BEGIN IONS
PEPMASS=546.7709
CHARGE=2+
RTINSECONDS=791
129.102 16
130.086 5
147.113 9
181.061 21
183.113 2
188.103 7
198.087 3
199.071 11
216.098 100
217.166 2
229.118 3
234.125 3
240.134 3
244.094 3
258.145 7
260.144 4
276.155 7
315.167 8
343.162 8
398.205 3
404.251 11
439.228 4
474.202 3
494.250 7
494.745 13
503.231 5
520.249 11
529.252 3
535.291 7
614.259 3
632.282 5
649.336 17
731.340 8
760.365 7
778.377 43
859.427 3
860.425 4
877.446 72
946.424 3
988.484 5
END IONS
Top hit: SQVENMKEK
Probability correct: 0.99
Mods: none
Formula: C44H77N13O17S
Error: -0.8 ppm
Explained intensity: 86%
Bond coverage: 7 of 8
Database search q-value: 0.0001
Protein match: Apolipoprotein Ea (apoea, A0A8C4E134)
Residues whose order the peaks leave open: S1-Q2
Annotated peaks: 129.102: y1-H2O, 130.086: y1-NH3, 147.113: y1, 188.103: a2, 198.087: b2-H2O, 199.071: b2-NH3, 216.098: b2, 229.118: VE internal, 244.094: EN internal, 258.145: y2-H2O, 260.144: MK internal, 276.155: y2, 315.167: b3, 343.162: VEN internal, 404.251: y3, 439.228: y7^2, 474.202: VENM internal, 494.250: y8-H2O^2, 494.745: y8-NH3^2, 503.231: ENMK internal, 535.291: y4, 649.336: y5, 760.365: y6-H2O, 778.377: y6, 859.427: y7-H2O, 860.425: y7-NH3, 877.446: y7, 946.424: b8, 988.484: y8-NH3

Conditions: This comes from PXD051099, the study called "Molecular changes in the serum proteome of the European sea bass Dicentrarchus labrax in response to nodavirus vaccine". Species sampled: Dicentrarchus labrax. The sample: material: blood serum. Proteolysis: trypsin. Run on Orbitrap Exploris 480.